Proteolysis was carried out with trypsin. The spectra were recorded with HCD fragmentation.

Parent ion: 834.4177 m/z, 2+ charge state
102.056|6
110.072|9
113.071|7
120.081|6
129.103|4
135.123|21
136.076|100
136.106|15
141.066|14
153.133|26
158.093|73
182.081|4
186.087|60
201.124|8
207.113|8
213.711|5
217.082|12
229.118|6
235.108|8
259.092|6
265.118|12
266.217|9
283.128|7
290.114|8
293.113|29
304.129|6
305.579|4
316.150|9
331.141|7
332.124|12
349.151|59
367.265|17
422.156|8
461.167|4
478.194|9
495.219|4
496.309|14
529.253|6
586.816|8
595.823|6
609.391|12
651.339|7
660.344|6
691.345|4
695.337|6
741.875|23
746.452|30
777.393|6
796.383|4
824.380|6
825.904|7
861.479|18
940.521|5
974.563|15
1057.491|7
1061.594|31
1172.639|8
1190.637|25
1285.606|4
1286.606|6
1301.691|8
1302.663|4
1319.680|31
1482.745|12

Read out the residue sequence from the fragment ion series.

The precursor, m/z 834.4177 with charge state 2+, has neutral mass 1666.821 Da.

Take water plus a proton (19.018) as the start and read the y series from the C-terminus:
y1 153.133: +134.115 = K(+6.02)
y2 266.217: +113.084 = L/I
y3 367.265: +101.048 = T
y4 496.309: +129.044 = E
y5 609.391: +113.082 = L/I
y6 746.452: +137.061 = H
y7 861.479: +115.027 = D
y8 974.563: +113.084 = L/I
y9 1061.594: +87.031 = S
y10 1190.637: +129.043 = E
y11 1319.680: +129.043 = E
y12 1482.745: +163.065 = Y
Intact peptide (MH+) less the final y ion: 185.08 = possibly A + N, or G + Q (order not shown)

We read the b series from the N-terminus, starting from a proton (1.007):
b2 186.087: +185.080 = possibly A + N, or G + Q (order not shown)
b3 349.151: +163.064 = Y
b4 478.194: +129.043 = E

Combined: (185.080 Da)YEESLDHLETLK[Label:13C(6)]. These steps give only the mass of each gap. I and L are not distinguished.

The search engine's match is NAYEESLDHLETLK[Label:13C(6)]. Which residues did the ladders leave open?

185.080 = NA (calculated 185.080)
Its calculated mass is 1666.815 Da, and the precursor gives 1666.821.

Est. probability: 99%
Fragment matches:
immonium E	102.056
immonium H	110.072
y1-H2O	135.123
immonium Y	136.076
y1-NH3	136.106
y1	153.133
a2	158.093
b2	186.087
int. SL	201.124
int. AY-CO	207.113
int. ES	217.082
int. LD	229.118
int. AY	235.108
int. EE	259.092
int. YE-CO	265.118
y2	266.217
int. YE	293.113
int. SLD	316.150
b3-H2O	331.141
b3-NH3	332.124
b3	349.151
y3	367.265
int. YEE	422.156
b4-NH3	461.167
b4	478.194
int. DHLE	495.219
y4	496.309
y10-H2O^2+	586.816
y10^2+	595.823
y5	609.391
y11-H2O^2+	651.339
y11^2+	660.344
y12^2+	741.875
y6	746.452
y13^2+	777.393
prec-NH3^2+	825.904
y7	861.479
y8	974.563
y9	1061.594
y10	1190.637
y11-NH3	1302.663
y11	1319.680
y12	1482.745